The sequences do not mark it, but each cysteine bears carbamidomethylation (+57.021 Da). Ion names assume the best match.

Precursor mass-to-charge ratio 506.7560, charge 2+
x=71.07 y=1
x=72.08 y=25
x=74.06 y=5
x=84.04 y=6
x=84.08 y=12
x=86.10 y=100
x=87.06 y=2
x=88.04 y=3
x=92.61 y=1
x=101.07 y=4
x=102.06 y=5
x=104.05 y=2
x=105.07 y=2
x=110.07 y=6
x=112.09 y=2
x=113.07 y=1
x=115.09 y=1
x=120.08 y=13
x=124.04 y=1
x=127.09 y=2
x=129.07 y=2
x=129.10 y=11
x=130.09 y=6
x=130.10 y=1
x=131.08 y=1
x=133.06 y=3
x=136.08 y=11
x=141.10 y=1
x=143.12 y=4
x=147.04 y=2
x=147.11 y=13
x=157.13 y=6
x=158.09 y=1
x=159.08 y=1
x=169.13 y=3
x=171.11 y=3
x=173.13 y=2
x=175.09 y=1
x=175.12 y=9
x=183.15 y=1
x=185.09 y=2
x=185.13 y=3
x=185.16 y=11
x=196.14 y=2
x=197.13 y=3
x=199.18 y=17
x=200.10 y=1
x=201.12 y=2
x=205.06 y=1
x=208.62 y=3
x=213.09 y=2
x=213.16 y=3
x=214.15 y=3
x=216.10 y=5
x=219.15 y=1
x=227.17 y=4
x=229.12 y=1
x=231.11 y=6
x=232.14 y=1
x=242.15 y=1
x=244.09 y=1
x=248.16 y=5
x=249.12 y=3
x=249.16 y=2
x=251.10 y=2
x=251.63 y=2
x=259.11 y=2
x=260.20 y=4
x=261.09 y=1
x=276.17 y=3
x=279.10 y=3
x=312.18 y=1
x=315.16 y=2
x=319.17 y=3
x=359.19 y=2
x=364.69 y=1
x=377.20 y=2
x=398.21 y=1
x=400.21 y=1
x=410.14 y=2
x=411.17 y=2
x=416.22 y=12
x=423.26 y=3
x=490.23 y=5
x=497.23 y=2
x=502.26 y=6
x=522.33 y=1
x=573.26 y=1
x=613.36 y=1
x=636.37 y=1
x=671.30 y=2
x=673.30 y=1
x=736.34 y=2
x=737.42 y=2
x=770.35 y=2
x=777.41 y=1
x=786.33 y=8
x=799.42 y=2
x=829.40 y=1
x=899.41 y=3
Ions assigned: 147.11: y1; 248.16: y2; 377.20: y3; 671.30: y5; 786.33: y6; 899.41: y7; 227.17: b2; 129.10: y1-H2O; 130.09: y1-NH3; 359.19: y3-H2O; 490.23: y4-H2O; 199.18: a2; 410.14: internal-DYM; 74.06: imm(T); 84.04: imm(E-H2O); 84.08: imm(K-NH3); 86.10: imm(L/I); 88.04: imm(D); 102.06: imm(E); 104.05: imm(M); 136.08: imm(Y)
Assignment: LLDYMETK [almost certain]
Error: +2.7 ppm
Cleavages seen: 6 of 7
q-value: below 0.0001
Species: Sparus aurata
Neutral mass: 1011.497 Da
Order not shown by the fragments: Y4-M5

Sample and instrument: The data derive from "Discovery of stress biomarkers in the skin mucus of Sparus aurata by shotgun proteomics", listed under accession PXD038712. Taxonomy: Sparus aurata. Conditions of this sample: material: skin mucus; treatment: repeated net-handling. Protease for the digest: trypsin. The spectra were recorded on Q Exactive.